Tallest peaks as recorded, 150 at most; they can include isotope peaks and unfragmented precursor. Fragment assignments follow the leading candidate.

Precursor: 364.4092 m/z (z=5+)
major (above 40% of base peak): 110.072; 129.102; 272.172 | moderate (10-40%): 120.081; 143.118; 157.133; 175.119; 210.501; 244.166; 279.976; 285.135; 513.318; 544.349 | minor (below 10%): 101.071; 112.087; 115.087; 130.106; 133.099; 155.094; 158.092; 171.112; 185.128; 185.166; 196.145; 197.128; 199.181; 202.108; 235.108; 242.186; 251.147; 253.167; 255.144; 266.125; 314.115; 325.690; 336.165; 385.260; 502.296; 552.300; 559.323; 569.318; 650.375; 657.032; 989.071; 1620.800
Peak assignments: y1 175.119, y2 272.172, y3 385.260, y4 513.318, y5 650.375, y5++ 325.690, b2 242.186, y1-NH3 158.092, y2-NH3 255.144, internal HQ 266.125, internal FH 285.135, imm(Q) 101.071, imm(H) 110.072, imm(R-NH3) 112.087, imm(F) 120.081
First choice: IKPIHGFIDFHQIPR (90%)
Mods: none
Share of listed intensity explained: 43%
Cleavages seen: 6 of 14
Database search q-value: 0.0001
Order taken from the database: I1-K2, P3-F10

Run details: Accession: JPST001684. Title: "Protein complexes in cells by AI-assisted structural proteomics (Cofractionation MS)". The sample originates from Bacillus subtilis subsp. subtilis str. 168. Sample details: strain: 168. The peptides come from proteins digested with trypsin. Instrument = Q Exactive.